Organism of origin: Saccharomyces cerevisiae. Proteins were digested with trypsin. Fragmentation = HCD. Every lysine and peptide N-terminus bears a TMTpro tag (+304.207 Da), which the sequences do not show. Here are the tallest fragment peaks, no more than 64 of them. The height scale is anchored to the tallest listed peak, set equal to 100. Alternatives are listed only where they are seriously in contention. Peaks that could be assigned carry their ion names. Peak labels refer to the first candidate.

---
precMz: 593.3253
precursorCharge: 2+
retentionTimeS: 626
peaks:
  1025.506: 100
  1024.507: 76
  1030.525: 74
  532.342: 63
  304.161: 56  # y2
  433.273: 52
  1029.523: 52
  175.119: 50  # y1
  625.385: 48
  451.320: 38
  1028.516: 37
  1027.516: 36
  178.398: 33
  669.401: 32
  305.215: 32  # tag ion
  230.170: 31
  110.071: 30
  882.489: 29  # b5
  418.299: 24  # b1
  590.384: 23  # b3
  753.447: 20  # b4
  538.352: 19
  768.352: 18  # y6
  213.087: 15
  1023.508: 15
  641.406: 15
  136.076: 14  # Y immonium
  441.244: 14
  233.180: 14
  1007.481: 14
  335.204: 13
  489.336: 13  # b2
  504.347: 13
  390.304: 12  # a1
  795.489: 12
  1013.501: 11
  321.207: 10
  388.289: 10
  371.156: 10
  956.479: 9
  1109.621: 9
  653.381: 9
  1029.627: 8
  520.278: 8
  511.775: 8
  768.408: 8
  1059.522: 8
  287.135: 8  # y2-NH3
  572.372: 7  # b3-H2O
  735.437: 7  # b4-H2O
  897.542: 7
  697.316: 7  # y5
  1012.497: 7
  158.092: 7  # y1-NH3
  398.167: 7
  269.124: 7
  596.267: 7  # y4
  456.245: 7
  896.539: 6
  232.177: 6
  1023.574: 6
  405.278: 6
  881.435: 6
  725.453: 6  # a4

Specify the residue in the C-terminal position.
Arginine, i.e. R.

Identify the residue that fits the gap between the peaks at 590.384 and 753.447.
A difference of 163.063 is observed; it matches tyrosine (Y), residue mass 163.063.

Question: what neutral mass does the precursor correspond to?
Subtract 1.00728 from the m/z and multiply the result by 2: 1184.636 Da.

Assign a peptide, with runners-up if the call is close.
IATYQ[Deamidated]ER
Estimated probability: 0.99
Not ruled out: none in contention

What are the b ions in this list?
b1, b2, b3, b4 and b5.

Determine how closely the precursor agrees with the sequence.
From the calculated m/z, 593.3254, an error of -0.1 ppm follows.